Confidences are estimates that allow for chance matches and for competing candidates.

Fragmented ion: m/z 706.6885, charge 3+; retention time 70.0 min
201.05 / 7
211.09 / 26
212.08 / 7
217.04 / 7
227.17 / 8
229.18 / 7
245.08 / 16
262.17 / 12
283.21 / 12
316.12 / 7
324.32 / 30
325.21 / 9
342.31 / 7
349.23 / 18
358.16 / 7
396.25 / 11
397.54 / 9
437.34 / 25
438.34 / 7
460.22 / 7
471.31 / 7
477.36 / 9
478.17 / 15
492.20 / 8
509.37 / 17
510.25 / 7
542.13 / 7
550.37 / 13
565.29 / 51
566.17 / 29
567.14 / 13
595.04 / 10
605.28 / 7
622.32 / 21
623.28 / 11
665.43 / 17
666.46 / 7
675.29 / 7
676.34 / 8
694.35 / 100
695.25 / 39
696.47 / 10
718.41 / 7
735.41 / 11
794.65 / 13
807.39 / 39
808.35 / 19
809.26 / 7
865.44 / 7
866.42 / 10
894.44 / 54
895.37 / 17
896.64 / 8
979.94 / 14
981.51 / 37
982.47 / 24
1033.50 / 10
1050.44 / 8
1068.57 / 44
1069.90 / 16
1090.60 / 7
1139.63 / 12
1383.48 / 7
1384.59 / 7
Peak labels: y2-NH3 = 245.08, y2 = 262.17, b3 = 283.21, y3 = 349.23, b4 = 396.25, y4-H2O = 460.22, y4 = 478.17, b5 = 509.37, b5 13C = 510.25, y5 = 565.29, b6 = 622.32, b6 13C = 623.28, y6-H2O = 676.34, y6 = 694.35, y6 13C = 695.25, b7-NH3 = 718.41, b7 = 735.41, y7 = 807.39, y7 13C = 808.35, y8 = 894.44, y8 13C = 895.37, y9 = 981.51, y9 13C = 982.47, y10 = 1068.57, y11 = 1139.63, y13 = 1383.48, y13 13C = 1384.59
Proposed peptide: NAPILLIDEASSSIESESSR
Posterior probability: 85%
Close rivals: NAPIILIDEASSSIESESSR (10%)
Leucine and isoleucine cannot be told apart here.
Mods: none
Formula: C88H148N24O36
Calculated monoisotopic mass: 2117.0488 Da
Precursor error: -2.4 ppm
Intensity explained: 60%
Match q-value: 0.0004
Order not shown by the fragments: N1-P3, D8-E9, S19-R20

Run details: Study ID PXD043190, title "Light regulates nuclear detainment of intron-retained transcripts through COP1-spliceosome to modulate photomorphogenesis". Sample: Arabidopsis thaliana. Experimental condition: genotype: DCS6 overexpression (YFP tag); treatment: immunoprecipitation bait DCS6 (YFP tag). Proteolysis: trypsin. Acquisition details: instrument Orbitrap Fusion, fragmentation HCD. Expect fragment mass errors of up to 0.5 m/z.